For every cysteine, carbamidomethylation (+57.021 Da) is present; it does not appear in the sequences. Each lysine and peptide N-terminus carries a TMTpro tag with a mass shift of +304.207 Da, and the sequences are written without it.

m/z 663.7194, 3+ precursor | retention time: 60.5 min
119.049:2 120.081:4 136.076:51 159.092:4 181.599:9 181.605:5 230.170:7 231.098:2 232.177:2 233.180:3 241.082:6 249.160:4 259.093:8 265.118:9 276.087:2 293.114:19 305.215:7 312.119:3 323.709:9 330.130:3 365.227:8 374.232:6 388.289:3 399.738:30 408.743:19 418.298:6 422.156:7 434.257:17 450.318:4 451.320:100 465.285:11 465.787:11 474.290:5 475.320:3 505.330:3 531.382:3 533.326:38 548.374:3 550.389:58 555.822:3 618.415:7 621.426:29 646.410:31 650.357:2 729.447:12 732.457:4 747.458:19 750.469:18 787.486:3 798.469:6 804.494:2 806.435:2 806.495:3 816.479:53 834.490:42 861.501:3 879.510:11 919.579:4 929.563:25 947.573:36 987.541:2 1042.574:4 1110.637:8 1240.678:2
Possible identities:
1. EVLTSLYEEAVK - secure, 99%
Molecular formula: C78[13C]14H151N15[15N]4O28; Precursor mass error: +1.8 ppm; Share of listed intensity explained: 77%; Source protein: Alpha-2-macroglobulin (A2M, Q7SIH1); Location: 1202-1213; Species: Bos taurus; Cleavage: one end was not made by the enzyme
Annotated peaks:
- imm. Y, 136.076
- int. EE-CO, 231.098
- int. EE-H2O, 241.082
- int. EE, 259.093
- int. YE-CO, 265.118
- int. YE, 293.114
- intact tag, 305.215
- int. EEA-H2O, 312.119
- int. EEA, 330.130
- int. YEE, 422.156
- b1, 434.257
- y1, 451.320
- a2, 505.330
- b2, 533.326
- y2, 550.389
- a3, 618.415
- y3, 621.426
- b3, 646.410
- b4-H2O, 729.447
- y4-H2O, 732.457
- b4, 747.458
- y4, 750.469
- a5, 806.495
- b5-H2O, 816.479
- b5, 834.490
- y5-H2O, 861.501
- y5, 879.510
- a6, 919.579
- b6-H2O, 929.563
- b6, 947.573
- y6, 1042.574
- b7, 1110.637

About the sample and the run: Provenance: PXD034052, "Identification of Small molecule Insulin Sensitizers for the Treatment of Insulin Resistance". Species sampled: Mus musculus. Proteins were subjected to digestion with trypsin. Which instrument and fragmentation? Orbitrap Eclipse and HCD.